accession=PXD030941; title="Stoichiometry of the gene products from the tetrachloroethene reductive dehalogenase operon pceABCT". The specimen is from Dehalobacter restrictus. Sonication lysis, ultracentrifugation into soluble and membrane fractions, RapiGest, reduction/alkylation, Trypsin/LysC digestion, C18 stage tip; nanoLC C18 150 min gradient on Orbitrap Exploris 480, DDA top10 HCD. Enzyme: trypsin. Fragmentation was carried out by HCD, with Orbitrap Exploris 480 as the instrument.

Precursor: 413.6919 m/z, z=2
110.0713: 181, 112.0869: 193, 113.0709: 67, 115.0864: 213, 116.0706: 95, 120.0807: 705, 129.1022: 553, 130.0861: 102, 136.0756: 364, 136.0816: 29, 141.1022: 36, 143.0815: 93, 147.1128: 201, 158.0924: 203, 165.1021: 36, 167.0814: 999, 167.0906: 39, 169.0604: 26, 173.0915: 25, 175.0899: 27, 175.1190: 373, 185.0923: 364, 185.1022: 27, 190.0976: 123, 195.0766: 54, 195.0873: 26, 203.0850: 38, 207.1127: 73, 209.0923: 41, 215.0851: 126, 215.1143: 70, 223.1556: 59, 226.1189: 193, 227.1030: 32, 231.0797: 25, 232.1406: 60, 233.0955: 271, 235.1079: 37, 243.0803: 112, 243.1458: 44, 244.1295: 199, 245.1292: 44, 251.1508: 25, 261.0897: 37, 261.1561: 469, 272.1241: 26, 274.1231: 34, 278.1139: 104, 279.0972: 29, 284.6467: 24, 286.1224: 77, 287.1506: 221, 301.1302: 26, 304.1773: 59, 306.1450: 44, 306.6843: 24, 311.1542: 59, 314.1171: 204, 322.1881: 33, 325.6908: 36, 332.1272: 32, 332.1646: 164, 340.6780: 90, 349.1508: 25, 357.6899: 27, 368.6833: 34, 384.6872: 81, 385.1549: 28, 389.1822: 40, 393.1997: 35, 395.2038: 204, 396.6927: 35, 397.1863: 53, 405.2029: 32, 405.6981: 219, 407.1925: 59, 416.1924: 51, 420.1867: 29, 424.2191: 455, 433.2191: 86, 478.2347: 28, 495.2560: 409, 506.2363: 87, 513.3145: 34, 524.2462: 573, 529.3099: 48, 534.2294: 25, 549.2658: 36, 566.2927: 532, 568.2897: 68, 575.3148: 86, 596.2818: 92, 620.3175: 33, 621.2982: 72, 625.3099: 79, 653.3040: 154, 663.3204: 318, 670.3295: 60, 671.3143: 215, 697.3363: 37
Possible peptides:
  EMAAYNK, probability 99%
Chemical formula: C35H55N9O12S
Monoisotopic mass: 825.3691 Da
Mass error: +0.2 ppm
Matched intensity: 33%
Cleavages seen: 6 of 6
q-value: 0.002
Protein's organism: Dehalobacter restrictus
Observed mass: 825.369 Da
Fragment annotation: y1-H2O 129.1022, y5 566.2927, y2 261.1561, y3 424.2191, y4 495.2560, immonium Y 136.0756, a2 233.0955, b3-H2O 314.1171, y1 147.1128, y2-NH3 244.1295, b2-H2O 243.0803, y1-NH3 130.0861, y3-NH3 407.1925, int. AAY 306.1450, y2-H2O 243.1458, b2 261.0897, y6 697.3363, y5-NH3 549.2658, int. MAA 274.1231, b3 332.1272, int. AAYN 420.1867, b4-H2O 385.1549, y4-NH3 478.2347, int. AYN 349.1508